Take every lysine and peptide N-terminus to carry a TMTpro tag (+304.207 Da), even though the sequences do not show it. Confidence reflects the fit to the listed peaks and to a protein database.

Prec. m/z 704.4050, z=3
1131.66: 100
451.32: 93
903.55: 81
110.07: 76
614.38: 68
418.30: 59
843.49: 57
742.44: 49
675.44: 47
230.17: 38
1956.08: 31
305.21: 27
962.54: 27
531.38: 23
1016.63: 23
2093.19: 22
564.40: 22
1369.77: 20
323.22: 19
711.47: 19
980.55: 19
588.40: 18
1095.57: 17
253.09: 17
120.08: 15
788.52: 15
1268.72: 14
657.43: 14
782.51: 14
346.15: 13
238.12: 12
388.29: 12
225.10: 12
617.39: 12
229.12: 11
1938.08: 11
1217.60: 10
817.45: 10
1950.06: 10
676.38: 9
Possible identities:
#1 LLGSIDIDHTQYK - 0.99
Elemental formula: C83[13C]14H157N19[15N]4O28
Theoretical neutral mass: 2110.1920 Da
Mass error: +0.6 ppm
Share of listed intensity explained: 77%
Observed mass: 2110.193 Da
Residues the ladder does not order: none
Identified fragments: 110.07 [Imm-H], 225.10 [int. DH-CO], 229.12 [int. ID], 253.09 [int. DH], 305.21 [whole tag], 418.30 [b1+], 451.32 [y1+], 531.38 [b2+], 588.40 [b3+], 614.38 [y2+], 657.43 [b4-H2O+], 675.44 [b4+], 676.38 [b10-H2O++], 742.44 [y3+], 788.52 [b5+], 843.49 [y4+], 903.55 [b6+], 962.54 [y5-H2O+], 980.55 [y5+], 1016.63 [b7+], 1095.57 [y6+], 1131.66 [b8+], 1268.72 [b9+], 1369.77 [b10+]

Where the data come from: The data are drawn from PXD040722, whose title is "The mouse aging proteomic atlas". The sample originates from Mus musculus. Proteolysis was carried out with trypsin. Spectrometer: Orbitrap Fusion Lumos.